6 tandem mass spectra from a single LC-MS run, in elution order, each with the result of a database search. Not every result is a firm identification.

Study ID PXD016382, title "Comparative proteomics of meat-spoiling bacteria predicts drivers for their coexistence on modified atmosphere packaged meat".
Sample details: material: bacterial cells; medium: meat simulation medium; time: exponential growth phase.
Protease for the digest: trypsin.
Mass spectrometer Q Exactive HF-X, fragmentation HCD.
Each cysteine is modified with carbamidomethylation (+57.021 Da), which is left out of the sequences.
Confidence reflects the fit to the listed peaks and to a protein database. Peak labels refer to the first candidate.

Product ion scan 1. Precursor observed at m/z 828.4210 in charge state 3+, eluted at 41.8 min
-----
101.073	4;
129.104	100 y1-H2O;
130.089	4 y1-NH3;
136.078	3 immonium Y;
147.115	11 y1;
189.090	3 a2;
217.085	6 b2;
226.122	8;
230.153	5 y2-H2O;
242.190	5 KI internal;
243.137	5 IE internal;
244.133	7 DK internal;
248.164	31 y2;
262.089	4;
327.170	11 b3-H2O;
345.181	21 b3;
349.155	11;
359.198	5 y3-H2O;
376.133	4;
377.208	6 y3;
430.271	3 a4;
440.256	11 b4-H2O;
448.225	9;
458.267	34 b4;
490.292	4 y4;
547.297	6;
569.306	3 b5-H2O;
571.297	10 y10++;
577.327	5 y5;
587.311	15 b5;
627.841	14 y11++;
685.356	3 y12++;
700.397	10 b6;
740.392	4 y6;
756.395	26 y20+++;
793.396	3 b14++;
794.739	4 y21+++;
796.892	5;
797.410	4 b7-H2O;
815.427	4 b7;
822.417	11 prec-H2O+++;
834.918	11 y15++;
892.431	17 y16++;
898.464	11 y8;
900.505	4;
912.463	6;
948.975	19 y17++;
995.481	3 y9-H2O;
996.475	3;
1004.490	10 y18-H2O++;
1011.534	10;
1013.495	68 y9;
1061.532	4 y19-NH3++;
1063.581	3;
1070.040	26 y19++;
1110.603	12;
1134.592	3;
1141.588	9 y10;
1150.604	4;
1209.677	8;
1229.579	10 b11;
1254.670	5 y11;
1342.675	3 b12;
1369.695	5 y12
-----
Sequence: TDKIEIDNNADLKDGTYSLETK
Confidence in the match: very high, 99%
Formula: C105H171N27O42
Intensity explained: 85%
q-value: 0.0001
Further peaks fit a co-eluting peptide: GYQVVVVDNLQTGHK, 2+, precursor 828.95. Ions: 349.155 = b3, 448.225 = b4, 547.297 = b5, 912.463 = y8, 1011.534 = y9, 1110.603 = y10, 1209.677 = y11

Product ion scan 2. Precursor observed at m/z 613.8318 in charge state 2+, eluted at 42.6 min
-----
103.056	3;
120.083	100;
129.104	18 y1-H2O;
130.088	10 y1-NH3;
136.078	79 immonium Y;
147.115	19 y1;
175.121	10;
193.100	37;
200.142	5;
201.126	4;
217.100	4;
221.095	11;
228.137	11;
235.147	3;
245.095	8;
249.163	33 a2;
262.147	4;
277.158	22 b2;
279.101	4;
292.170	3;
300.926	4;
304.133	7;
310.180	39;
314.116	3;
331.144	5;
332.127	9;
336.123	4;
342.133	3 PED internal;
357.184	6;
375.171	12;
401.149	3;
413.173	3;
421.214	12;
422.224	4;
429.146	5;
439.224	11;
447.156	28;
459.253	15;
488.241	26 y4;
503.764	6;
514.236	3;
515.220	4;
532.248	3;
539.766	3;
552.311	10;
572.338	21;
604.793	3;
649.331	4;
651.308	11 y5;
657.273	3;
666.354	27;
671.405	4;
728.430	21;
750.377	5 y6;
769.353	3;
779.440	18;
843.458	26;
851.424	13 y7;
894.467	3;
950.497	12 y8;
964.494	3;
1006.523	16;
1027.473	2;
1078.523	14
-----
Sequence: LYVTVYPEDK
Confidence in the match: high, 90%
Formula: C58H87N11O18
Intensity explained: 30%
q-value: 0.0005

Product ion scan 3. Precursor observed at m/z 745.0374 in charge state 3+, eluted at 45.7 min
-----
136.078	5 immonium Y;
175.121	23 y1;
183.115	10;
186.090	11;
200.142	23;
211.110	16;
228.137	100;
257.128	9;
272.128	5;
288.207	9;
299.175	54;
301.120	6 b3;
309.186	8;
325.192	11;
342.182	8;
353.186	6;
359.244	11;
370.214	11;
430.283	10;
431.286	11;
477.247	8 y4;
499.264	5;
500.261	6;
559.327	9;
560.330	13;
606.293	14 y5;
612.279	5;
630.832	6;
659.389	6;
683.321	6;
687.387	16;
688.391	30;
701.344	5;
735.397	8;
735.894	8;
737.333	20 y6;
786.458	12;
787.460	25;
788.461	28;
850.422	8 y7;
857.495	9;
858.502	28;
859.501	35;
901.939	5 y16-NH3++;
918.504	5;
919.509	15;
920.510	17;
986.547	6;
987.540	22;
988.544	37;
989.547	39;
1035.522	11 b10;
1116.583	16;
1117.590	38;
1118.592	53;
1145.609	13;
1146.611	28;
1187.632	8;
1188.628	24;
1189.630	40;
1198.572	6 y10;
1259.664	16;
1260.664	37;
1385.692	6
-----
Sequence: GENIQLSHGVYGQLMESTNR
Confidence in the match: high, 90%
Formula: C93H149N29O33S
Intensity explained: 10%
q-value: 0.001

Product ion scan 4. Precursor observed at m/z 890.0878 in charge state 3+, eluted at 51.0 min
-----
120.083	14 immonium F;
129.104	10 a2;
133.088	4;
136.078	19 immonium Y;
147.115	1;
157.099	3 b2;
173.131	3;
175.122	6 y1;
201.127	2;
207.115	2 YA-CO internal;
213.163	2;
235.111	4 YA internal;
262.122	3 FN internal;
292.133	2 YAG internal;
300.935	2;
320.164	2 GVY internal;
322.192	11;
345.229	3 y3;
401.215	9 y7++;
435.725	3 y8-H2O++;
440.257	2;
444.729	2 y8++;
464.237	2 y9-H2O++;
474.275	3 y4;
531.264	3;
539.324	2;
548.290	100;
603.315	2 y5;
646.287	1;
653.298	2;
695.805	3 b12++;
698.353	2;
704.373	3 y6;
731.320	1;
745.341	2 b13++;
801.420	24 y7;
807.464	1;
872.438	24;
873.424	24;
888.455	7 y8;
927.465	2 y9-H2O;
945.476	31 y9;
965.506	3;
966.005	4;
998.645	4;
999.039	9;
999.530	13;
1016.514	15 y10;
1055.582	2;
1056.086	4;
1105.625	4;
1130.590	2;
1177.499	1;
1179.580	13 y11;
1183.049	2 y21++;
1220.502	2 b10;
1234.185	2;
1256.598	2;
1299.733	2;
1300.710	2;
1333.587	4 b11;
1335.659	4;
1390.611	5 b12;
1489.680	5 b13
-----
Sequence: GVFNEEDEHYLGVYAGSPTEEGLR
Confidence in the match: very high, 99%
Formula: C117H170N30O42
Intensity explained: 46%
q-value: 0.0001

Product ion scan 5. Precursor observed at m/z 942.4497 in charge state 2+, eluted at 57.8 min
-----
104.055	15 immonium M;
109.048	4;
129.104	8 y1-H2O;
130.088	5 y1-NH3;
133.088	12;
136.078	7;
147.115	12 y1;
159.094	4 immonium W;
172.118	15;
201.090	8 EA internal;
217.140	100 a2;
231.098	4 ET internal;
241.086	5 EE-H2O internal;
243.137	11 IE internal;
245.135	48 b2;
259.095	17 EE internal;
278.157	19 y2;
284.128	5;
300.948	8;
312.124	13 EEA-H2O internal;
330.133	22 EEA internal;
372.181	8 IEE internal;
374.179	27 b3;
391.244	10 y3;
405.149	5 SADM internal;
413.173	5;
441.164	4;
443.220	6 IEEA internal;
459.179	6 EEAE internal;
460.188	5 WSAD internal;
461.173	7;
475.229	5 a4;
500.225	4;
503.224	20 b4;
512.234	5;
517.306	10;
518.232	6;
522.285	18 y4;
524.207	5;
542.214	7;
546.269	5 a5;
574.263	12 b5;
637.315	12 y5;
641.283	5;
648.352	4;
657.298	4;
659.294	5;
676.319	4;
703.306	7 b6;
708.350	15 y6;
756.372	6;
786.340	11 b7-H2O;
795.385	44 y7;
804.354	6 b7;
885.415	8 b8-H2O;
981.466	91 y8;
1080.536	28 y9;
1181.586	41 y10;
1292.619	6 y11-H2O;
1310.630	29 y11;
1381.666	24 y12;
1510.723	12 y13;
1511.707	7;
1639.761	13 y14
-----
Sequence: MIEEAETVWSADMIMK
Confidence in the match: very high, 99%
Formula: C81H130N18O27S3
Intensity explained: 85%
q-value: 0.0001

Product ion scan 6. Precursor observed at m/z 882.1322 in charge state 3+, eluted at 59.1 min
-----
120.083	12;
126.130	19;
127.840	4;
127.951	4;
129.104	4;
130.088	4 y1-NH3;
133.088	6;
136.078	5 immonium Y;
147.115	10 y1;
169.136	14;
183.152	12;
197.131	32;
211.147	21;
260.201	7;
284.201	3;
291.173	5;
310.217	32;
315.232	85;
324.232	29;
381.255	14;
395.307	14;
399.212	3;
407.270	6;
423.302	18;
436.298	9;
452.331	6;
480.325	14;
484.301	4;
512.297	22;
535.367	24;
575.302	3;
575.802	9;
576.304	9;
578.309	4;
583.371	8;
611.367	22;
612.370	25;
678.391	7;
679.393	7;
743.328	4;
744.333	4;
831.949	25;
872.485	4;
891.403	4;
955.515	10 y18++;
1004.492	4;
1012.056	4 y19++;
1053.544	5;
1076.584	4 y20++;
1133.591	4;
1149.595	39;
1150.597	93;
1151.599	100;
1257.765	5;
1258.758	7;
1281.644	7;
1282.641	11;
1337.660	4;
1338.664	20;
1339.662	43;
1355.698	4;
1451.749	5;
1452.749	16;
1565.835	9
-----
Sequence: YSLEELGQLTETAHGQVVAELTQK
Confidence in the match: low, 60%
Could also be: none of these [low, 40%]